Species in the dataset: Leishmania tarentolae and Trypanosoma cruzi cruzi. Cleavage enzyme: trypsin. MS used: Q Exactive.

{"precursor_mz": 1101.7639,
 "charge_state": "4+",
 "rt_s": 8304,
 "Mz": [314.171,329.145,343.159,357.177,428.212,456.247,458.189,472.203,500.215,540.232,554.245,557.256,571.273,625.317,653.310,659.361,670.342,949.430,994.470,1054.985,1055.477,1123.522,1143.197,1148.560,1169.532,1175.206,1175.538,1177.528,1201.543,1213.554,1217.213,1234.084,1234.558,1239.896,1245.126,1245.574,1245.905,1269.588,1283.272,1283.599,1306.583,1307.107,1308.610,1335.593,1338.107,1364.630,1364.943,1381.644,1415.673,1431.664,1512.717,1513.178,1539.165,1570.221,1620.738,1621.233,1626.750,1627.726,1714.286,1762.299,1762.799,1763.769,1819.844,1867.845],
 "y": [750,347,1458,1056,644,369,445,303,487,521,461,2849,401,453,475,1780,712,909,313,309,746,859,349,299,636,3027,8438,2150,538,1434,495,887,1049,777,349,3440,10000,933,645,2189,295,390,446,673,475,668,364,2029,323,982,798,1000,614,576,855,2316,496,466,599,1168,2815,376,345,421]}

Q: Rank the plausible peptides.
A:
#1 DVVNELPNPWTDYVSHALPFPDRDAGYPDEYGDIGQWR - near certain

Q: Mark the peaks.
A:
659.361  y5
994.470  y8
1123.522  y9
1335.593  y11
1626.750  y14
949.430  y16^2+
1055.477  y18^2+
1177.528  y20^2+
1234.084  y21^2+
1269.588  y22^2+
1338.107  y23^2+
1381.644  y24^2+
1512.717  y26^2+
1570.221  y27^2+
1620.738  y28^2+
1762.299  y30^2+
1175.206  y30^3+
1867.845  y32^2+
1245.574  y32^3+
1283.272  y33^3+
314.171  b3
428.212  b4
557.256  b5
670.342  b6
540.232  b5-17
653.310  b6-17
343.159  internal-VNE
357.177  internal-NEL
456.247  internal-VNEL
500.215  internal-PWTD
1175.538  y30^3+ isotope
1245.905  y32^3+ isotope
1283.599  y33^3+ isotope
1621.233  y28^2+ isotope
1762.799  y30^2+ isotope

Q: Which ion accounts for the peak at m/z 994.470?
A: That peak, m/z 994.470, is y8: the last 8 residues (YGDIGQWR), charge 1+.

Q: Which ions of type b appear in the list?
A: b3, b4, b5 and b6.